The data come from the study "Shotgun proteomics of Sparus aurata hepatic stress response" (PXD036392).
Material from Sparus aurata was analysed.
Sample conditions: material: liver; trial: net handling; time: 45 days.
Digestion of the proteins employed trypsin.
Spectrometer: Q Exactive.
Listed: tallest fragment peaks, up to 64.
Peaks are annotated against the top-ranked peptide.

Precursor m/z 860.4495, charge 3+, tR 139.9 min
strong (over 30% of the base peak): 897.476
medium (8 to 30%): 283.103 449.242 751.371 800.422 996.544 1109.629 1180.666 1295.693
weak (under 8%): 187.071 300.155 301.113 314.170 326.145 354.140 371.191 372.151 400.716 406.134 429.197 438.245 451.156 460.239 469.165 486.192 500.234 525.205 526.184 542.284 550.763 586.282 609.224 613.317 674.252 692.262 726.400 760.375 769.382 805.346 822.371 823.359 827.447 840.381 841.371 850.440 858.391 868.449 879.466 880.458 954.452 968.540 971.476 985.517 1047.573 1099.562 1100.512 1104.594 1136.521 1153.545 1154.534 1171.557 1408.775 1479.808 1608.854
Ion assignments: {"b2": 187.071, "b3-H2O": 283.103, "ALD internal": 300.155, "b3": 301.113, "LEA internal": 314.170, "b4-H2O": 354.140, "ALDA internal": 371.191, "b4": 372.151, "y7²⁺": 400.716, "EALD internal": 429.197, "PPSR internal": 438.245, "y8²⁺": 449.242, "y4": 460.239, "b5-NH3": 469.165, "b5": 486.192, "b6-H2O": 525.205, "b6-NH3": 526.184, "y7": 800.422, "b9-H2O": 840.381, "b9-NH3": 841.371, "b9": 858.391, "y8-H2O": 879.466, "y8": 897.476, "b10-NH3": 954.452, "y18²⁺": 968.540, "b10": 971.476, "y9": 996.544, "y20²⁺": 1047.573, "b11": 1100.512, "y21²⁺": 1104.594, "y10": 1109.629, "b12-H2O": 1153.545, "b12-NH3": 1154.534, "b12": 1171.557, "y11": 1180.666, "y12": 1295.693, "y13": 1408.775, "y14": 1479.808, "y15": 1608.854}
Candidate sequences: {"EGNANGTTLLEALDAIVPPSRPTDK": "confident"}
Modifications: none
Precursor mass error: +1.1 ppm
Bonds covered: 16 of 24